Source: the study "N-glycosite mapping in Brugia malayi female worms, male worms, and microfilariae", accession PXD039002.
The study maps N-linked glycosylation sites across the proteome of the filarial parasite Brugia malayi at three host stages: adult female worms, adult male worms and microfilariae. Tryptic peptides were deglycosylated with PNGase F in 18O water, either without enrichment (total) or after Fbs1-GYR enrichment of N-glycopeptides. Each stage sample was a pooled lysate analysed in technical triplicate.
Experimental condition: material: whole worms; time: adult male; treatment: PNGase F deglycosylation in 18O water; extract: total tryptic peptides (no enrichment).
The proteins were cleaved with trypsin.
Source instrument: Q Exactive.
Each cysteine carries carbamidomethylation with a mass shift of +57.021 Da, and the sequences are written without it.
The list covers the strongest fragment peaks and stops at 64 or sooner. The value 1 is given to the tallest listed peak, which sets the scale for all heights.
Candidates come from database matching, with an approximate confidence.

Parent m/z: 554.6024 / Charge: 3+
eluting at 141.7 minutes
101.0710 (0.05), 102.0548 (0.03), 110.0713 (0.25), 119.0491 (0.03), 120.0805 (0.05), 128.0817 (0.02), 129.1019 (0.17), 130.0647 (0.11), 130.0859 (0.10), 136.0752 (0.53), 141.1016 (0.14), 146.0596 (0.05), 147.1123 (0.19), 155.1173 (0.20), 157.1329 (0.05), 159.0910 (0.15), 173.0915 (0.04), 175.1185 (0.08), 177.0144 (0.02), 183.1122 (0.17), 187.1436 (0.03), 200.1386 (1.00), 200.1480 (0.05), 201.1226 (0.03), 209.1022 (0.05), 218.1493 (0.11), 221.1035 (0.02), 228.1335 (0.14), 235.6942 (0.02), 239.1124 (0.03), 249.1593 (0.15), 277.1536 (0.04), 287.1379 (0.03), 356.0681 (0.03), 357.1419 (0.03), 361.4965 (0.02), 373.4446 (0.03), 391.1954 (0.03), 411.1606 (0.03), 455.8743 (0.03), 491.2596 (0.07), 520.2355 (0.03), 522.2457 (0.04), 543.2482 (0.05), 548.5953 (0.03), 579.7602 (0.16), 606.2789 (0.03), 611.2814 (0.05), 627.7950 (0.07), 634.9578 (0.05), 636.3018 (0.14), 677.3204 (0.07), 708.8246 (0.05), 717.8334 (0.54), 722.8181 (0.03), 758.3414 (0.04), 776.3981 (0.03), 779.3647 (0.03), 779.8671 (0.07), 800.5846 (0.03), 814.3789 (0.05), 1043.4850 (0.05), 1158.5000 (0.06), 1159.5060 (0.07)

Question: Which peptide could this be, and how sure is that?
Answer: NIYLDTQHADSWAK - secure

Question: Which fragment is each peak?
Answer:
- 147.11: y1
- 218.15: y2
- 491.26: y4
- 606.28: y5
- 677.32: y6
- 814.38: y7
- 1043.49: y9
- 522.25: y9 2+
- 1158.50: y10
- 579.76: y10 2+
- 636.30: y11 2+
- 717.83: y12 2+
- 228.13: b2
- 391.20: b3
- 722.82: b12 2+
- 758.34: b13 2+
- 129.10: y1-H2O
- 130.09: y1-NH3
- 201.12: y2-NH3
- 627.80: y11-NH3 2+
- 708.82: y12-H2O 2+
- 200.14: a2
- 548.60: prec-H2O 3+
- 209.10: internal HA
- 249.16: internal IY-CO
- 277.15: internal IY
- 411.16: internal HADS
- 101.07: imm(Q)
- 110.07: imm(H)
- 136.08: imm(Y)
- 159.09: imm(W)
- 1159.51: y10 iso1

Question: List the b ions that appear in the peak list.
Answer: b2, b3, b12 and b13.

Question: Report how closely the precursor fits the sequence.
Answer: The error is +0.5 ppm relative to the theoretical m/z of 554.6021.